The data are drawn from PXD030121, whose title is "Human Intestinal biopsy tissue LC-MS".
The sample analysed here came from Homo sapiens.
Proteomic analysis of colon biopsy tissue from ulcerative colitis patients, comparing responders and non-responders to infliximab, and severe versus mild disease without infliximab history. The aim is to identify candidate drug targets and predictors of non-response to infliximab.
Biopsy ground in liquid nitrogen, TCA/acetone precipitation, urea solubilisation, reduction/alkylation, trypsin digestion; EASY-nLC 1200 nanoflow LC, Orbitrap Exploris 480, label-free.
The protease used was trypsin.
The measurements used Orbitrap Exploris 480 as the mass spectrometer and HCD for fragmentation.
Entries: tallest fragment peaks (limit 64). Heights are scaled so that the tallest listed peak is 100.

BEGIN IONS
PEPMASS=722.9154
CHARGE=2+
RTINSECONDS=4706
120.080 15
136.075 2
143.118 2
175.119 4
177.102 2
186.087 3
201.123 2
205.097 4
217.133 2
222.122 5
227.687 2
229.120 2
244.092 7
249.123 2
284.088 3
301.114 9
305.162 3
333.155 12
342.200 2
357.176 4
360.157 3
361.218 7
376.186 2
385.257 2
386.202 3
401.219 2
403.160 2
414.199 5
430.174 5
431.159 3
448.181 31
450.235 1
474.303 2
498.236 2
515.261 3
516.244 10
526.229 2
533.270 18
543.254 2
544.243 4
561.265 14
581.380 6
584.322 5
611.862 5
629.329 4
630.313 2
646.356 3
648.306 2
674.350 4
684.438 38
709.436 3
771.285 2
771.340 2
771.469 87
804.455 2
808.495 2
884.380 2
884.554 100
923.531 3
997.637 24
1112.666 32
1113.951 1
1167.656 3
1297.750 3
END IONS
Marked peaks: 120.080 imm F, 175.119 y1, 177.102 int. GF-CO, 201.123 int. ID-CO, 205.097 int. GF, 229.120 int. ID, 244.092 b3, 357.176 b4, 386.202 a5, 414.199 b5, 533.270 a6, 543.254 b6-H2O, 561.265 b6, 646.356 a7, 674.350 b7
Proposed peptide: DAGIGFILVIDRR [uncertain, 60%]